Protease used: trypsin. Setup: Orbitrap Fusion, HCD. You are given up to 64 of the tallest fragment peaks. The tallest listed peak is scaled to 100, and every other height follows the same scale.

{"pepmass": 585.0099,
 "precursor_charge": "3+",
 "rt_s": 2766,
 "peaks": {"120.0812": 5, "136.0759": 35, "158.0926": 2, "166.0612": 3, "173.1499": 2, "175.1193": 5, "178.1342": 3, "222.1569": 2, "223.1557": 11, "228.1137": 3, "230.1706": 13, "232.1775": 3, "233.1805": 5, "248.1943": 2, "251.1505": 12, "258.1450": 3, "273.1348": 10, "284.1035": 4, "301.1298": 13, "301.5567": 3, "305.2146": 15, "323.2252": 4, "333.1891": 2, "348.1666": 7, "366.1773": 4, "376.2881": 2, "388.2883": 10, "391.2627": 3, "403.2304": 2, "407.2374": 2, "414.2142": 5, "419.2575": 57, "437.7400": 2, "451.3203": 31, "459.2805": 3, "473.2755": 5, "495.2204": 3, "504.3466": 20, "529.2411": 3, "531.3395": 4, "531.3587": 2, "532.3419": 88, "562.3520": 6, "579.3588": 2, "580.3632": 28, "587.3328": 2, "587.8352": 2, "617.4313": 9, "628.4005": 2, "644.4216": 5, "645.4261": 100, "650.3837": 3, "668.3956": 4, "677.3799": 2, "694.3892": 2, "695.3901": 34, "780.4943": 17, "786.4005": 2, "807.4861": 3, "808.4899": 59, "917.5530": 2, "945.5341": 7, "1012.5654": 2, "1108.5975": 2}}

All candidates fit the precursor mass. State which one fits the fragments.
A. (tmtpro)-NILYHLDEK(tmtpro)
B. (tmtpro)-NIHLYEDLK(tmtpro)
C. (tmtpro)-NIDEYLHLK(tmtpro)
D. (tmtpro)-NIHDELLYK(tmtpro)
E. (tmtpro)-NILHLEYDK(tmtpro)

Option A: (tmtpro)-NILYHLDEK(tmtpro).

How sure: secure
Fragment ions: y1 = 451.3203 | y2 = 580.3632 | y3 = 695.3901 | y6 = 1108.5975 | b1 = 419.2575 | b2 = 532.3419 | b3 = 645.4261 | b4 = 808.4899 | b5²⁺ = 473.2755 | b7²⁺ = 587.3328 | y2-H2O = 562.3520 | y3-H2O = 677.3799 | b3-NH3 = 628.4005 | a1 = 391.2627 | a2 = 504.3466 | a3 = 617.4313 | a4 = 780.4943 | int. HL-CO = 223.1557 | int. HL = 251.1505 | int. YH-CO = 273.1348 | int. YH = 301.1298 | int. HLD = 366.1773 | int. LYH = 414.2142 | int. HLDE = 495.2204 | int. YHLD = 529.2411 | immonium Y = 136.0759 | intact tag = 305.2146 | b7²⁺ isotope = 587.8352